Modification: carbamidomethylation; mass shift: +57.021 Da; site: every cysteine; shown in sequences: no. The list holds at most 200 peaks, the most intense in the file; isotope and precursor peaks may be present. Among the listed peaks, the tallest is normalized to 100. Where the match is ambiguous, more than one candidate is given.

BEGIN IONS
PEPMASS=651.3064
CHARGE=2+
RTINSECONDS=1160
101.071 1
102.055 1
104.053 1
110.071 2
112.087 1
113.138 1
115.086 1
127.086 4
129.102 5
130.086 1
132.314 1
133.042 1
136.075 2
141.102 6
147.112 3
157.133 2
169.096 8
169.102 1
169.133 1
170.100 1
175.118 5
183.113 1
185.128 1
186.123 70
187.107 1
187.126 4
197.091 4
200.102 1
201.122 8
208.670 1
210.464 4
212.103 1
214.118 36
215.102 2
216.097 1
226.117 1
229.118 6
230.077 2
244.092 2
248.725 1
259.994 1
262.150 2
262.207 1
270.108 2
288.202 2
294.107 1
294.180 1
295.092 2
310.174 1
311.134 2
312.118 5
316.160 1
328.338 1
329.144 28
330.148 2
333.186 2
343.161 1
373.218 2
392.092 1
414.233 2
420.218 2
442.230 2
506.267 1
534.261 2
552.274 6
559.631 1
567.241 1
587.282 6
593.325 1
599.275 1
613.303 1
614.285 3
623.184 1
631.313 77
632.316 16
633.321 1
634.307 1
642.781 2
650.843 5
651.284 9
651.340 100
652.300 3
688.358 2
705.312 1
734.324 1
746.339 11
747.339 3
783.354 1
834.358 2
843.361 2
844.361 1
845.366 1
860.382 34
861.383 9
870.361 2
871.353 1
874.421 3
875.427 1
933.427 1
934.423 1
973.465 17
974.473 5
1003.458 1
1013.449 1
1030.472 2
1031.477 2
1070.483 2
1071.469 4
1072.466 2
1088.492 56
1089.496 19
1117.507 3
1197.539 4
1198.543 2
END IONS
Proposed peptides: {"NVDINDPNSASR": 0.99}
Modifications: none; Formula: C51H84N18O22; Calculated mass: 1300.6008 Da; Precursor error: -1.9 ppm; Intensity explained: 65%; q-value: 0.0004; Protein: Myelin transcription factor 1-like protein (LOC116295369, A0A6P8HUE4); Peptide ends: one end was not made by the enzyme
Annotation: 112.09 imm(R-NH3), 175.12 y1, 186.12 a2, 187.11 internal-VD-CO, 187.13 a2 13C, 197.09 b2-NH3, 201.12 internal-DI-CO, 212.10 internal-PN, 214.12 b2, 215.10 internal-VD, 229.12 internal-DI, 230.08 internal-ND, 262.15 y2, 311.13 b3-H2O, 312.12 b3-NH3, 316.16 y6++, 329.14 b3, 330.15 b3 13C, 333.19 y3, 343.16 internal-DIN, 414.23 a4, 420.22 y4, 442.23 b4, 534.26 y5, 613.30 y6-H2O, 614.29 y6-NH3, 631.31 y6, 632.32 y6 13C, 633.32 y6 13C2, 746.34 y7, 747.34 y7 13C, 843.36 y8-NH3, 844.36 y8-NH3 13C, 845.37 y8-NH3 13C2, 860.38 y8, 861.38 y8 13C, 973.47 y9, 974.47 y9 13C, 1070.48 y10-H2O, 1071.47 y10-NH3, 1072.47 y10-NH3 13C, 1088.49 y10, 1089.50 y10 13C

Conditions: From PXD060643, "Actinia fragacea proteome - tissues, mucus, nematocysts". The biological source of the sample is Actinia fragacea. Sample conditions: extract: SDT buffer protein extract, trypsin digest. The sample was digested using trypsin. Acquired on Q Exactive HF.